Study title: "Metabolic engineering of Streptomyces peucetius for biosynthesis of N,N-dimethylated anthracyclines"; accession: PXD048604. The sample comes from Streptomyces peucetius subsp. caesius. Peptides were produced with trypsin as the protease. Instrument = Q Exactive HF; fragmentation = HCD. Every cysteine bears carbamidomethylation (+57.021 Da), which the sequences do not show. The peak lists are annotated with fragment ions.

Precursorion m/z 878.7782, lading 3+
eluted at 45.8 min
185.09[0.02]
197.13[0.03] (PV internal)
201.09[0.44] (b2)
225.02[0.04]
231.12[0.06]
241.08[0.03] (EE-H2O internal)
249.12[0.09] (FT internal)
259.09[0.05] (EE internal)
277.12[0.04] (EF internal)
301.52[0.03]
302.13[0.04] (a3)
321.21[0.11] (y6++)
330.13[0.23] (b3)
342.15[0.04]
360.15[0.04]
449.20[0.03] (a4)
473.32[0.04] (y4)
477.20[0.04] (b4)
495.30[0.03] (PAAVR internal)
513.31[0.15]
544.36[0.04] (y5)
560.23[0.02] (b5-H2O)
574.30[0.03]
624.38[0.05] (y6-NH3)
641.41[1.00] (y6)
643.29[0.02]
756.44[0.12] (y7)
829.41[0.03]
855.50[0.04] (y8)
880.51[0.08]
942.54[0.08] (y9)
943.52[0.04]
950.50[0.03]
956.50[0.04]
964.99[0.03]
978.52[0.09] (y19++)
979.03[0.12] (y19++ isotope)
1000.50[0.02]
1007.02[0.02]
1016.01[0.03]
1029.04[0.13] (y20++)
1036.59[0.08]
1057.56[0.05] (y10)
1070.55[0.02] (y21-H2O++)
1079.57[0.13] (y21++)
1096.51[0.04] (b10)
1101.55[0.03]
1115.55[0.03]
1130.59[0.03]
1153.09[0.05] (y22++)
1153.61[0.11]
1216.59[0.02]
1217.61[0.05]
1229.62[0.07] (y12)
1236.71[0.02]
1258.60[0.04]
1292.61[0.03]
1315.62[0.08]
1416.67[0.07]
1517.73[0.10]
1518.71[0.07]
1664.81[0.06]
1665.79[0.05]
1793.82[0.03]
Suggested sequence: AEEFTTGGFRPVIGDDSVDPAAVRK
Estimated confidence: 99%
PTMs: none; Elemental formula: C115H180N32O39; Precursor error: +1.6 ppm; Bond coverage: 14 of 24; Precursor neutral mass: 2633.313 Da; Residues the ladder does not order: A1-E2, G7-R10, P11-I13, G14-D15, A22-K25